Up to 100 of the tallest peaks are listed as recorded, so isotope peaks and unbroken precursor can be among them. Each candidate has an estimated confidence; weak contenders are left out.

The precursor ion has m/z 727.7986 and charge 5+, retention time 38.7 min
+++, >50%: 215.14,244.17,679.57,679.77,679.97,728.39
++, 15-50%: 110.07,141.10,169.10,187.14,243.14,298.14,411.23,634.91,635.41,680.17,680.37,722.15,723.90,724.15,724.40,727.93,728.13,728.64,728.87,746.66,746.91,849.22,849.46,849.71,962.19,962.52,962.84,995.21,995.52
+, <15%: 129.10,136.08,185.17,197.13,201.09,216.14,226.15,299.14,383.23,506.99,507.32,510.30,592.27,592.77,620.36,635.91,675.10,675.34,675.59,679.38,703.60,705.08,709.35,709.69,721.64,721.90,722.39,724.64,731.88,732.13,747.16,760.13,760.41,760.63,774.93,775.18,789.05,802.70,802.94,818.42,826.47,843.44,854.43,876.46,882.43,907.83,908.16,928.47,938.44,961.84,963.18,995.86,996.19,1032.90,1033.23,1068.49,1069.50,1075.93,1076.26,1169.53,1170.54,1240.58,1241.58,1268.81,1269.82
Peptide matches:
#1 EIPAEIVYEDEHVMAFKDIHPAAPVHLLLIPK (strong, 90%)
Molecular formula: C170H264N40O46S | Error: +8.2 ppm | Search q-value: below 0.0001 | Protein: Histidine triad (HIT) family protein (SAMN02745219_00078, A0A1M6AAM8) | Protein positions: 14-45
Fragment matches: 215.14 a2 | 244.17 y2 | 298.14 int(PAE) | 634.91 y12++ | 635.41 y12++ iso1 | 110.07 H immonium | 411.23 b4 | 243.14 b2 | 510.30 int(PAEIV) | 129.10 y1-H2O | 1268.81 y12 | 216.14 a2 iso1 | 635.91 y12++ iso2 | 1269.82 y12 iso1 | 383.23 a4 | 507.32 y14+++ iso1 | 506.99 y14+++ | 299.14 int(PAE) iso1 | 136.08 Y immonium | 226.15 y2-H2O | 961.84 y25+++

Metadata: This one is from Desulfofundulus sp. TPOSR. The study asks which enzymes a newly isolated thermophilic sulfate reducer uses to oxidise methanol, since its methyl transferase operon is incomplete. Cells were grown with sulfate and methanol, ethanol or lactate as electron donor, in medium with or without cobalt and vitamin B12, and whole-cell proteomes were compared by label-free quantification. Sample conditions: strain: TPOSR (DSM 110707); genome: GCF_011393055.1; material: cells; treatment: lactate (20 mM) as electron donor; time: mid-exponential phase. Digestion was done with trypsin. Spectra were acquired by HCD fragmentation; the instrument was Orbitrap Exploris 480.